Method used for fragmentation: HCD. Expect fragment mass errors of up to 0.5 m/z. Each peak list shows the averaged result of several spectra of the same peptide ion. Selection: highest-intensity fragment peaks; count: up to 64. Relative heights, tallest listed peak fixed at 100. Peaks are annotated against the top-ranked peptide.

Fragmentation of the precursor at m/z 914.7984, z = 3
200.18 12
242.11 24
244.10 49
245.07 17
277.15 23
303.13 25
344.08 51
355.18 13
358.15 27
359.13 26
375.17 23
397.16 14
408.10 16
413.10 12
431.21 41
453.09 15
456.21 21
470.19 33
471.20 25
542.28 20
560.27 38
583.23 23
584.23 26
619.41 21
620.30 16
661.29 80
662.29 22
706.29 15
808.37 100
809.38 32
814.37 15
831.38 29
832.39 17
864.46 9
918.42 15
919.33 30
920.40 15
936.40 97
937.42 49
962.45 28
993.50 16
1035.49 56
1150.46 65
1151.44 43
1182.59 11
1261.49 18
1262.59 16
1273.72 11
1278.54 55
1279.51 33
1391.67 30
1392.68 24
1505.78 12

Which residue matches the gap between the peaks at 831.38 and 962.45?
Observed difference: 131.07. Matching residue: methionine (M). Residue mass: 131.04.

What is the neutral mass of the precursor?
Taking the proton mass 1.00728 off the m/z and then multiplying by 3 gives 2741.373 Da.

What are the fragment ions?
303.13 y2, 344.08 b3, 413.10 y3-H2O, 431.21 y3, 542.28 y4-H2O, 560.27 y4, 661.29 y5, 662.29 y5 isotope, 808.37 y6, 814.37 b7-NH3, 831.38 b7, 832.39 b7 isotope, 918.42 y7-H2O, 919.33 y7-NH3, 920.40 y7-NH3 isotope, 936.40 y7, 937.42 y7 isotope, 962.45 b8, 1035.49 y8, 1150.46 y9, 1151.44 y9 isotope, 1261.49 y10-NH3, 1262.59 y10-NH3 isotope, 1278.54 y10, 1279.51 y10 isotope, 1391.67 y11, 1392.68 y11 isotope

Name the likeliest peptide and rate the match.
1. VEDLFNLMYIILQDVQFTEQQR [99%]